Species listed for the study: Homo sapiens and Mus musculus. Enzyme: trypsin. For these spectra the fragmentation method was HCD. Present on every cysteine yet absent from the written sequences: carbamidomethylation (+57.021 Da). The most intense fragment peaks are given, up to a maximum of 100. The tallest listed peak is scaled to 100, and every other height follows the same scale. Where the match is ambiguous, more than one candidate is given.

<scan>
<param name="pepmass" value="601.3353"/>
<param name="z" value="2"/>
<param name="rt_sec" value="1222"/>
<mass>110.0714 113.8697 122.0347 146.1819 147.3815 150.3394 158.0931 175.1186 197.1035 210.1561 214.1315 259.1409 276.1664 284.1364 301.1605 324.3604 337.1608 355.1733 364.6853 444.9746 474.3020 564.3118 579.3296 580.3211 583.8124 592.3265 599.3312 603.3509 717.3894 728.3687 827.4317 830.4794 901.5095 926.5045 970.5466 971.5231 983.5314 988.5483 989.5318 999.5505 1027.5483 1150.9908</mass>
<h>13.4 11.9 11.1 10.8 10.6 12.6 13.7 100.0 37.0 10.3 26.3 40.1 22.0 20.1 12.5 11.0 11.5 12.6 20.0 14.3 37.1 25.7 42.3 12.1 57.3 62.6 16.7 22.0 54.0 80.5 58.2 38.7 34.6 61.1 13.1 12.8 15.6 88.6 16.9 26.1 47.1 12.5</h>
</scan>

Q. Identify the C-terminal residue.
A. R, arginine.

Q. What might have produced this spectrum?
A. GRSAINEVVTR [99%]

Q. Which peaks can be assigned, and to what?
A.
158.0931 → y1-NH3
175.1186 → y1
197.1035 → b2-NH3
214.1315 → b2
259.1409 → y2-NH3
276.1664 → y2
284.1364 → b3-NH3
301.1605 → b3
355.1733 → b4-NH3
364.6853 → b7²⁺
474.3020 → y4
564.3118 → y10-NH3²⁺
592.3265 → parent-H2O²⁺
599.3312 → b6
603.3509 → y5
717.3894 → y6
728.3687 → b7
827.4317 → b8
830.4794 → y7
901.5095 → y8
926.5045 → b9
970.5466 → y9-H2O
971.5231 → y9-NH3
988.5483 → y9
999.5505 → a10
1027.5483 → b10

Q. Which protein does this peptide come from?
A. Large ribosomal subunit protein eL31 (RPL31, P62899, Homo sapiens), residues 13 to 23 (not unique: other genes encoding it, 1).

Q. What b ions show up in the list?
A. b2, b3, b6, b7, b8, b9 and b10.

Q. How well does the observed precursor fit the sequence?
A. From the calculated m/z, 601.3360, an error of -1.2 ppm follows.

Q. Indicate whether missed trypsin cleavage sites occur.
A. 1, on the C-terminal side of R2.